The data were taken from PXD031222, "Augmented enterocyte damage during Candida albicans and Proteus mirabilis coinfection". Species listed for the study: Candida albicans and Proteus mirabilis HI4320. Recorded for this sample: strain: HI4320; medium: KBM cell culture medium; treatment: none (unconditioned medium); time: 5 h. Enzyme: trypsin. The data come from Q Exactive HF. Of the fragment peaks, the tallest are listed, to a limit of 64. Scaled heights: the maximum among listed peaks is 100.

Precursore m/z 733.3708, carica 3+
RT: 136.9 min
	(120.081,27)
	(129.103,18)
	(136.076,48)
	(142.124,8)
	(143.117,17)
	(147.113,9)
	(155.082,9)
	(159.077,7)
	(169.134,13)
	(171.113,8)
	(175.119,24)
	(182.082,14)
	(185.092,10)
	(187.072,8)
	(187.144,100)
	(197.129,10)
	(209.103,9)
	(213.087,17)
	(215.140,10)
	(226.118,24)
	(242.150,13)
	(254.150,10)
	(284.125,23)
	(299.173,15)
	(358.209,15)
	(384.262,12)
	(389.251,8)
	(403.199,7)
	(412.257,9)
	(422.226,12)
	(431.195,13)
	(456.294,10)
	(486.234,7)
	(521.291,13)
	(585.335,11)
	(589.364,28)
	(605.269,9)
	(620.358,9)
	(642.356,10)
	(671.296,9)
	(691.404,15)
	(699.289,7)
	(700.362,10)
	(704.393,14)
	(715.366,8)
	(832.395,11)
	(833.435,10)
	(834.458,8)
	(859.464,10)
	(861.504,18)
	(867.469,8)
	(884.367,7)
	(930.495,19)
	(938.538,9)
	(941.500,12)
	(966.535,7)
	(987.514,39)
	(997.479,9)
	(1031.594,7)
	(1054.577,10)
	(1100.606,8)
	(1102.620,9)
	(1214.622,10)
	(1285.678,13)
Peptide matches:
1. TLPDAFMHANIGPEDSIITR (confidence 0.99)
Modifications: none; Precursor mass error: +3.1 ppm; Matched intensity: 42%; Bond coverage: 11 of 19; Protein: YjjI family glycine radical enzyme (PMI2509, B4EWX7); Organism: Proteus mirabilis; Neutral mass: 2197.091 Da
Assigned peaks:
	(120.081,27) <Imm-F>
	(129.103,18) <?>
	(136.076,48) <?>
	(142.124,8) <?>
	(143.117,17) <?>
	(147.113,9) <?>
	(155.082,9) <?>
	(159.077,7) <?>
	(169.134,13) <?>
	(171.113,8) <?>
	(175.119,24) <y1>
	(182.082,14) <?>
	(185.092,10) <?>
	(187.072,8) <?>
	(187.144,100) <a2>
	(197.129,10) <b2-18>
	(209.103,9) <?>
	(213.087,17) <?>
	(215.140,10) <b2>
	(226.118,24) <?>
	(242.150,13) <?>
	(254.150,10) <?>
	(284.125,23) <int. PDA>
	(299.173,15) <int. ANI>
	(358.209,15) <?>
	(384.262,12) <?>
	(389.251,8) <y3>
	(403.199,7) <?>
	(412.257,9) <?>
	(422.226,12) <?>
	(431.195,13) <int. PDAF>
	(456.294,10) <?>
	(486.234,7) <?>
	(521.291,13) <?>
	(585.335,11) <?>
	(589.364,28) <y5>
	(605.269,9) <?>
	(620.358,9) <?>
	(642.356,10) <?>
	(671.296,9) <?>
	(691.404,15) <?>
	(699.289,7) <int. PDAFMH>
	(700.362,10) <?>
	(704.393,14) <y6>
	(715.366,8) <?>
	(832.395,11) <?>
	(833.435,10) <y7>
	(834.458,8) <?>
	(859.464,10) <?>
	(861.504,18) <?>
	(867.469,8) <?>
	(884.367,7) <?>
	(930.495,19) <y8>
	(938.538,9) <?>
	(941.500,12) <?>
	(966.535,7) <?>
	(987.514,39) <y9>
	(997.479,9) <?>
	(1031.594,7) <?>
	(1054.577,10) <?>
	(1100.606,8) <y10>
	(1102.620,9) <?>
	(1214.622,10) <y11>
	(1285.678,13) <y12>